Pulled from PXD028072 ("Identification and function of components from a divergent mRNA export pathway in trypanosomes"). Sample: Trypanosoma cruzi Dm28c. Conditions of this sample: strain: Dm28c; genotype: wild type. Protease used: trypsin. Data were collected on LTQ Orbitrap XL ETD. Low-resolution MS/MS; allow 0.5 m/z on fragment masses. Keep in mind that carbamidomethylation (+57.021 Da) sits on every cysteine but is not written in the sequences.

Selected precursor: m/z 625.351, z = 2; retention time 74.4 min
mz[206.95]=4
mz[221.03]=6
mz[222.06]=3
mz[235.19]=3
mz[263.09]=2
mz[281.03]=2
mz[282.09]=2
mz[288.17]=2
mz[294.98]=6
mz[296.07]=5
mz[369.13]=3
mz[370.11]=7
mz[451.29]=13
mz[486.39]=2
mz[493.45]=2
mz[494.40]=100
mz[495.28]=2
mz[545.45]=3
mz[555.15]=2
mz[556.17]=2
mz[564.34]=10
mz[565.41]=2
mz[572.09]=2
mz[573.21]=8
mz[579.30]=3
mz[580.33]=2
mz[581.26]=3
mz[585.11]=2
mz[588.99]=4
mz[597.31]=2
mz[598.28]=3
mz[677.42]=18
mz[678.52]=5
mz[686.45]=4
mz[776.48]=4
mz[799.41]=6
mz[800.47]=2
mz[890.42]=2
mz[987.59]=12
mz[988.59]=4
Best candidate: DFPNVLLYLR (confidence 99%)
PTMs: none
Chemical formula: C60H92N14O15
Cleavages seen: 6 of 9
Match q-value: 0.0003
Assignments:
mz[206.95]=4 "?"
mz[221.03]=6 "?"
mz[222.06]=3 "?"
mz[235.19]=3 "a2"
mz[263.09]=2 "b2"
mz[281.03]=2 "?"
mz[282.09]=2 "?"
mz[288.17]=2 "y2"
mz[294.98]=6 "?"
mz[296.07]=5 "?"
mz[369.13]=3 "?"
mz[370.11]=7 "?"
mz[451.29]=13 "y3"
mz[486.39]=2 "?"
mz[493.45]=2 "?"
mz[494.40]=100 "y8^2"
mz[495.28]=2 "?"
mz[545.45]=3 "?"
mz[555.15]=2 "b5-H2O"
mz[556.17]=2 "b5-NH3"
mz[564.34]=10 "y4"
mz[565.41]=2 "y4 M+1"
mz[572.09]=2 "?"
mz[573.21]=8 "b5"
mz[579.30]=3 "?"
mz[580.33]=2 "?"
mz[581.26]=3 "?"
mz[585.11]=2 "?"
mz[588.99]=4 "?"
mz[597.31]=2 "?"
mz[598.28]=3 "?"
mz[677.42]=18 "y5"
mz[678.52]=5 "y5 M+1"
mz[686.45]=4 "b6"
mz[776.48]=4 "y6"
mz[799.41]=6 "b7"
mz[800.47]=2 "b7 M+1"
mz[890.42]=2 "?"
mz[987.59]=12 "y8"
mz[988.59]=4 "y8 M+1"